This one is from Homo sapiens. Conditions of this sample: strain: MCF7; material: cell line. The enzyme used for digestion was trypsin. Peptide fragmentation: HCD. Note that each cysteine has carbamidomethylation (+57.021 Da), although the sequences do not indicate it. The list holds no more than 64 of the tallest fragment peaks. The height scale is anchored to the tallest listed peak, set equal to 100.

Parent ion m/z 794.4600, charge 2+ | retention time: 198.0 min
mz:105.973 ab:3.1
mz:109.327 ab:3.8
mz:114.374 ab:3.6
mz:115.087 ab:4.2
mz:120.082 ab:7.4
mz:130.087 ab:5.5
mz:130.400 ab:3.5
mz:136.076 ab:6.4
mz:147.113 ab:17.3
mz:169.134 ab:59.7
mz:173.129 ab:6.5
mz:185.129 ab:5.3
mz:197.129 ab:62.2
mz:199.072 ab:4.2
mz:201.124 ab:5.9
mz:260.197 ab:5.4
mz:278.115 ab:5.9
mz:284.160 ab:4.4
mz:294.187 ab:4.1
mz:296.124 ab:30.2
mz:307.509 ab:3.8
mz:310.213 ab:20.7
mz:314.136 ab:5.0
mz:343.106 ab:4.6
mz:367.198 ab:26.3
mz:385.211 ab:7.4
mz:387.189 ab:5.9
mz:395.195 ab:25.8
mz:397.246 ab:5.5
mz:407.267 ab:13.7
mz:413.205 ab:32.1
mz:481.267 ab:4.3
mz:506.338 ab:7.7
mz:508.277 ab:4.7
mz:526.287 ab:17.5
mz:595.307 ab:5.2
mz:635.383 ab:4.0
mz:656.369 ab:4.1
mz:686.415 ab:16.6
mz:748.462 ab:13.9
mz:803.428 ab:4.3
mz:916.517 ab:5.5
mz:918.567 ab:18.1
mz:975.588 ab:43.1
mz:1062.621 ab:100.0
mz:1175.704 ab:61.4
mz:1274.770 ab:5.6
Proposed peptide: ESPVISGGILEVFIK
P(correct): 90%
Mods: none; Precursor error: +8.5 ppm; Explained intensity: 86%; Source protein: Synaptotagmin-like protein 5 (SYTL5, Q8TDW5); Observed mass: 1586.905 Da; Order not fixed by the main ion series: E1-S2, G8-I9
Fragment ions: {"120.082": "imm F", "130.087": "y1-NH3", "147.113": "y1", "169.134": "internal PV-CO", "173.129": "internal IS-CO", "197.129": "internal PV", "199.072": "b2-H2O", "201.124": "internal IS", "260.197": "y2", "284.160": "internal SPV", "296.124": "b3-H2O", "310.213": "internal PVI", "314.136": "b3", "385.211": "a4", "395.195": "b4-H2O", "397.246": "internal SPVI", "407.267": "y3", "413.205": "b4", "506.338": "y4", "508.277": "b5-H2O", "526.287": "b5", "595.307": "b6-H2O", "635.383": "y5", "686.415": "y13(2+)", "748.462": "y6", "918.567": "y8", "975.588": "y9", "1062.621": "y10", "1175.704": "y11", "1274.770": "y12"}